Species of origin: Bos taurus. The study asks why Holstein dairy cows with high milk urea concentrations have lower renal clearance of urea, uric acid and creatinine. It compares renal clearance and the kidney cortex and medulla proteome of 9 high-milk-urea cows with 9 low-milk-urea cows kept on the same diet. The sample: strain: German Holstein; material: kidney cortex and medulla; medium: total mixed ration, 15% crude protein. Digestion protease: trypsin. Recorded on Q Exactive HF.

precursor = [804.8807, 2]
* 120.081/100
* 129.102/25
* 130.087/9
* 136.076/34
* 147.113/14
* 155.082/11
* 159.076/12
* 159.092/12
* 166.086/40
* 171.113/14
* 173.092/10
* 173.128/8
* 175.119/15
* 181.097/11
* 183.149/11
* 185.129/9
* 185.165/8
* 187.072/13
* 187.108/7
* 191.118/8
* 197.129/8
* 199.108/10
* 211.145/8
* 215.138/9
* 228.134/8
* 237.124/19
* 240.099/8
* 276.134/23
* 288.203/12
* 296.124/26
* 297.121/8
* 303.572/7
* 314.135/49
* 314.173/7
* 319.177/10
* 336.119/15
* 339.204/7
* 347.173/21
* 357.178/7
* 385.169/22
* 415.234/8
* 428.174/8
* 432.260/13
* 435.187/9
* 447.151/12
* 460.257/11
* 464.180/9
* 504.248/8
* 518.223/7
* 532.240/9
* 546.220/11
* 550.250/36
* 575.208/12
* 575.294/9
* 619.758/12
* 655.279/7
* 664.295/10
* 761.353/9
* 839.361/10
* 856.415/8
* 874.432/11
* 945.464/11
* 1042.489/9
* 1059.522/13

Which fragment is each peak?
120.08 Imm-F; 166.09 y1; 237.12 y2; 276.13 b3; 296.12 internal PTD-H2O; 314.14 internal PTD; 319.18 a4; 347.17 b4; 385.17 internal PTDA; 432.26 a5; 435.19 y4-H2O; 460.26 b5; 532.24 y5-H2O; 550.25 y5; 664.30 y6; 761.35 b8; 856.42 b9-H2O; 874.43 b9; 945.46 b10; 1042.49 b11-NH3; 1059.52 b11

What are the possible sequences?
AGFALDEGLANPTDAF
Est. probability: 99%

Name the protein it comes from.
N-acyl-aliphatic-L-amino acid amidohydrolase (ACY1, F1MR63), residues 186 to 201.

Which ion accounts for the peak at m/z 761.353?
The peak at m/z 761.353 is assigned to b8, which represents the first 8 residues (AGFALDEG), charge 1+.

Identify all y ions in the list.
y1, y2, y5 and y6.